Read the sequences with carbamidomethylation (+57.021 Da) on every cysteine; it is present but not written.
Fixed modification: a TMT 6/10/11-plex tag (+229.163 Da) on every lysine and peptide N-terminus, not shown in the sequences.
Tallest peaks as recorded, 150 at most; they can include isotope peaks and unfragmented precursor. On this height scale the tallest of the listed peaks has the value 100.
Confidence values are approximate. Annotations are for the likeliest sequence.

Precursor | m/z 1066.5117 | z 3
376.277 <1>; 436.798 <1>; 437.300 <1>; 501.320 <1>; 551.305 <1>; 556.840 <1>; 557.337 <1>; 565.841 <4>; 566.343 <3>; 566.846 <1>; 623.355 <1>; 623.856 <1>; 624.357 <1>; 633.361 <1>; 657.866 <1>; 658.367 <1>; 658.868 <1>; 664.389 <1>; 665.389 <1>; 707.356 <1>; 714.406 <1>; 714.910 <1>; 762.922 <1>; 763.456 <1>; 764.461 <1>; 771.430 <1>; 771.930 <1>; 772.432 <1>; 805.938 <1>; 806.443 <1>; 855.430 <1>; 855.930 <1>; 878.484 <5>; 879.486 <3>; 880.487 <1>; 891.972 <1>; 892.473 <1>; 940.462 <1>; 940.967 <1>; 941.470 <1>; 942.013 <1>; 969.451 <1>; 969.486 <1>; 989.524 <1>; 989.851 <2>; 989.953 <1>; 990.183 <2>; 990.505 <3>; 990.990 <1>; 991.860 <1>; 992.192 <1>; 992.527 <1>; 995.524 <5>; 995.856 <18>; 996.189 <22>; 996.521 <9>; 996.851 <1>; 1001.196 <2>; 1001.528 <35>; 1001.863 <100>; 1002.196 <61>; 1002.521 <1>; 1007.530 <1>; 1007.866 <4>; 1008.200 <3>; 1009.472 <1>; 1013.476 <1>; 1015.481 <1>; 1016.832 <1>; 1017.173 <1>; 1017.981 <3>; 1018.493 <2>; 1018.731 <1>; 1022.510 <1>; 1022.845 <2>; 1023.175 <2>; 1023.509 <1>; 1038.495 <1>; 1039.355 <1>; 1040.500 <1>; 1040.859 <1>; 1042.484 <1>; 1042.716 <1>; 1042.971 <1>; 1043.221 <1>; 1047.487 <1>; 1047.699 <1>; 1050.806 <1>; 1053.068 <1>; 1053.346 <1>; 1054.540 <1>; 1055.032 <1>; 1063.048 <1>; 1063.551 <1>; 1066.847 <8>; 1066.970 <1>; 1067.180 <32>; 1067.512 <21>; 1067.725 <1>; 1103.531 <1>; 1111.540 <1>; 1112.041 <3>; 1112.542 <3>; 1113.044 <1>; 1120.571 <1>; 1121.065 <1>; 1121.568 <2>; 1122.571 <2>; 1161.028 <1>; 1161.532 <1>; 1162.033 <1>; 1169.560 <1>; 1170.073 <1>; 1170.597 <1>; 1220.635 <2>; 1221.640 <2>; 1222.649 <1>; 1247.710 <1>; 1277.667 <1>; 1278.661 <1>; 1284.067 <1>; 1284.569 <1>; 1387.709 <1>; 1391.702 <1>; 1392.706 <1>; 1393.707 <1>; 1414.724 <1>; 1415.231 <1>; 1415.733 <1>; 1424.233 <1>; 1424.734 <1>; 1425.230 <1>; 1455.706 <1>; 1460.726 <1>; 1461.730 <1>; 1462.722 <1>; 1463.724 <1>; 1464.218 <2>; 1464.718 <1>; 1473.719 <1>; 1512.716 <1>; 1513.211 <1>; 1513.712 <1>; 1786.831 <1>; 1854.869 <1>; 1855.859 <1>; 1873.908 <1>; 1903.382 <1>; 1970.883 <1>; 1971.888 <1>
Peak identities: y5^2 (436.798), y6^2 (501.320), y7^2 (565.841), y8^2 (623.355), b3 (551.305), b4 (664.389), b5 (763.456), b6 (878.484), b8 (1121.568), b9 (1220.635), b10 (1277.667), b11 (1391.702), y7-H2O^2 (556.840), y9-H3PO4^2 (657.866), y10-H3PO4^2 (714.406), y11-H3PO4^2 (771.430), y14-H3PO4^2 (940.462), y17-H3PO4^2 (1111.540), b12-H3PO4 (1460.726), y5^2 M+1 (437.300), y7^2 M+1 (566.343), y7^2 M+2 (566.846), y8^2 M+1 (623.856), y8^2 M+2 (624.357), b4 M+1 (665.389), y10-H3PO4^2 M+1 (714.910), b5 M+1 (764.461), y11-H3PO4^2 M+1 (771.930), y11-H3PO4^2 M+2 (772.432), b6 M+1 (879.486), b6 M+2 (880.487), y14-H3PO4^2 M+1 (940.967), y14-H3PO4^2 M+2 (941.470), b8 M+1 (1122.571), b9 M+1 (1221.640), b9 M+2 (1222.649), b11 M+1 (1392.706), b11 M+2 (1393.707), b12-H3PO4 M+1 (1461.730), b12-H3PO4 M+2 (1462.722), b12-H3PO4 M+3 (1463.724)
Call: SYALVDNEVGNS[Phospho]NIS[Phospho]DEENIIKR - probable
Modifications: phosphorylation on S12 and phosphorylation on S15 | Bonds covered: 12 of 22 | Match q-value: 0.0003 | From protein: RNA-binding protein, putative (PF3D7_0605100, C6KSP9) | Location: 8-30 | Organism: Plasmodium falciparum | Order not fixed by the main ion series: S1-A3, N7-E8, S12-S15, N19-R23

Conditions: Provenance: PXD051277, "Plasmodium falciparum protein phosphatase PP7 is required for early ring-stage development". The biological source of the sample is Plasmodium falciparum 3D7. Experimental condition: strain: 3D7 DiCre PP7-HA:loxP; material: schizonts (saponin-lysed parasite pellet); medium: RPMI 1640 with Albumax II in human erythrocytes; extract: SMOAC phosphopeptide enrichment, basic reversed-phase fractionation; tmt channels: vehicle (DMSO) vs rapamycin-induced PP7 disruption, 5 each; fraction: fraction 4. Proteins were proteolysed with trypsin. Instrument: Orbitrap Eclipse; fragmentation: CID.